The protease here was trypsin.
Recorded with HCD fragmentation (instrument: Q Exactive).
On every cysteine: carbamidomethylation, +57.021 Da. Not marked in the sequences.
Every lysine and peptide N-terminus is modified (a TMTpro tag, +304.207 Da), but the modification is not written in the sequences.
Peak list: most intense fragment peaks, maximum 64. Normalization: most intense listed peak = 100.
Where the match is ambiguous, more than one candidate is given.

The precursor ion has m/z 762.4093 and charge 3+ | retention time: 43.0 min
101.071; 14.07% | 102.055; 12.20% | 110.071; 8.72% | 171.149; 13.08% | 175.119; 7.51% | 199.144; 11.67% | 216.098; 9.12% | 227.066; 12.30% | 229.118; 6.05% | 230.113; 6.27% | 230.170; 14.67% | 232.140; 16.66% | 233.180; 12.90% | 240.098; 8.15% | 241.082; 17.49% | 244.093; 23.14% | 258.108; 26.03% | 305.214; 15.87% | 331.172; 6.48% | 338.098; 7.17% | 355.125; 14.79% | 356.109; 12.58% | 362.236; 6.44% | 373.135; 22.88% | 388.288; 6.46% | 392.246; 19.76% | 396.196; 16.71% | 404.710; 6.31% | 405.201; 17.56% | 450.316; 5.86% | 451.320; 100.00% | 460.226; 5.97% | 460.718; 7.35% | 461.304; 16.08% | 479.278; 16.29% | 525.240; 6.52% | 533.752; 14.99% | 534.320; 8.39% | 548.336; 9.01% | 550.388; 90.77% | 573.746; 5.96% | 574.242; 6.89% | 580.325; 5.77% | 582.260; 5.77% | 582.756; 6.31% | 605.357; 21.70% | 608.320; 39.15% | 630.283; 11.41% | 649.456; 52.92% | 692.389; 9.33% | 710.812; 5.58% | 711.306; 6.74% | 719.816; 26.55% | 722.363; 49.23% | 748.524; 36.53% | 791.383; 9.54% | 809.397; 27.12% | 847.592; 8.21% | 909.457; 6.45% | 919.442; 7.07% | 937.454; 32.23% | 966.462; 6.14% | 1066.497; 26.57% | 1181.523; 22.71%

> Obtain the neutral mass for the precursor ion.
The expression (m/z − 1.00728) × 3 evaluates to 2284.206 Da.

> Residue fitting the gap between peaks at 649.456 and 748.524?
gap=99.068; residue=valine (V); residue mass=99.068

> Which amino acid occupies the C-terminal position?
That is lysine (K).

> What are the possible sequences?
1) SSENSQEDQEVVVVK: very strong

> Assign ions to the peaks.
451.32 (y(1)), 550.39 (y(2)), 649.46 (y(3)), 722.36 (b(4)), 608.32 (b(3)), 748.52 (y(4)), 937.45 (b(6)), 809.40 (b(5)), 1066.50 (b(7)), 258.11 (int. QE), 244.09 (int. EN), 373.14 (int. QED), 1181.52 (b(8)), 392.25 (b(1)), 479.28 (b(2)), 305.21 (whole tag), 355.13 (int. QED-H2O), 101.07 (imm. Q), 171.15 (int. VV-CO), 102.06 (imm. E), 199.14 (int. VV), 791.38 (b(5)-H2O), 216.10 (int. SQ), 847.59 (y(5)), 240.10 (int. QE-H2O), 919.44 (b(6)-H2O), 909.46 (a(6)), 230.11 (int. QE-CO), 229.12 (int. EV), 580.33 (a(3))

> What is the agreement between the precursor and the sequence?
Against the calculated m/z of 762.4087, the error is +0.7 ppm.

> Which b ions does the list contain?
b1, b2, b3, b4, b5, b6, b7 and b8.

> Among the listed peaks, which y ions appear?
y1, y2, y3, y4 and y5.

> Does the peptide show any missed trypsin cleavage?
There are none.